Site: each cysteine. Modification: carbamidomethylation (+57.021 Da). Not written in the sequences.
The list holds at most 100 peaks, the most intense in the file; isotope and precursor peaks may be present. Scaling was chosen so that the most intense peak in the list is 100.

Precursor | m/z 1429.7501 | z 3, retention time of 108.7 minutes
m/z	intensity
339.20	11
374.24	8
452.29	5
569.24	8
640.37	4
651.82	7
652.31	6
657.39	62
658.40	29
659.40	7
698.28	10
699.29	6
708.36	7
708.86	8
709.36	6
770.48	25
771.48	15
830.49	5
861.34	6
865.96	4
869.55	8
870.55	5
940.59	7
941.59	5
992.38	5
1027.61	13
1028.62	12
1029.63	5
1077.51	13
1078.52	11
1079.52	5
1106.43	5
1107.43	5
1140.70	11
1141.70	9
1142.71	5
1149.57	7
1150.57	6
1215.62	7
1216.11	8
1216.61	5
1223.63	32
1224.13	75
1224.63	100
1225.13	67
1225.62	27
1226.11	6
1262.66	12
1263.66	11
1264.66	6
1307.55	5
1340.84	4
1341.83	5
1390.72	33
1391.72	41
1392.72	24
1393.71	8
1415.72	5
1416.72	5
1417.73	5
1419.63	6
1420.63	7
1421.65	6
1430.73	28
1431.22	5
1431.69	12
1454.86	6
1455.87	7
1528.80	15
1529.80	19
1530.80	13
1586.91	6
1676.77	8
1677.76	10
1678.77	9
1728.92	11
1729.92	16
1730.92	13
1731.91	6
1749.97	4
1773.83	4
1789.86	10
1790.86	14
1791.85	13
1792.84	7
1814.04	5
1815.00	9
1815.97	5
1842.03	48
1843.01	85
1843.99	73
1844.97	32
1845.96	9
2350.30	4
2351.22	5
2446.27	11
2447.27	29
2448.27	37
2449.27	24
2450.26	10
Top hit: no reliable match

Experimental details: The sample was obtained from Homo sapiens. Sample conditions: material: anti-Flag immunoprecipitate from whole-cell lysate; extract: Flag affinity pull-down, SDS-PAGE gel bands. Proteolysis was carried out with trypsin. Mass spectrometer Q Exactive HF, fragmentation HCD.